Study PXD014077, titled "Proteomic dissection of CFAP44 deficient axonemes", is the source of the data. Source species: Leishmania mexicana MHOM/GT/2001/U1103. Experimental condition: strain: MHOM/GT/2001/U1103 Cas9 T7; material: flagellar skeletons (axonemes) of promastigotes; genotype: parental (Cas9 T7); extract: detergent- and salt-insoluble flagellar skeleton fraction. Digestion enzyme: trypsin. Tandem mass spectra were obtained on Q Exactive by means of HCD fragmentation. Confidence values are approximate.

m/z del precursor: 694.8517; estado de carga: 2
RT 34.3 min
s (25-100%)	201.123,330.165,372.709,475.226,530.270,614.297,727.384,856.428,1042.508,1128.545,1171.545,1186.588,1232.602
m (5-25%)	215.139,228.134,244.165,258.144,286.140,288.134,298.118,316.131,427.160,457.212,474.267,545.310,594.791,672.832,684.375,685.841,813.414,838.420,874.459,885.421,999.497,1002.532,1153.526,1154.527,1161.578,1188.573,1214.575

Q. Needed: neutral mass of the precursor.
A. M = (m/z − 1.00728) × 2 = 1387.689 Da.

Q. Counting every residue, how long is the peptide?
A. Number of residues: 11.

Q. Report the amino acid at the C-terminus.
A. The residue is arginine (R).

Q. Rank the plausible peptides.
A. TVEWELRGNER
Conf.: 99%

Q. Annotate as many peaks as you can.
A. 201.123 (b2), 288.134 (internal EW-CO), 298.118 (internal EW-H2O), 316.131 (internal EW), 330.165 (b3), 372.709 (y6++), 457.212 (y4-H2O), 475.226 (y4), 530.270 (y8++), 594.791 (y9++), 614.297 (y5-NH3), 685.841 (parent-H2O++), 727.384 (y6-NH3), 856.428 (y7-NH3), 1042.508 (y8-NH3), 1171.545 (y9-NH3), 1186.588 (a10), 1188.573 (y9), 1214.575 (b10)

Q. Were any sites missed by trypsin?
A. 1 missed: after R7.

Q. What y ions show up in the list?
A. y4, y6, y8 and y9.

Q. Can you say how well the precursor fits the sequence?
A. By calculation the m/z is 694.8495, which means an error of +3.2 ppm.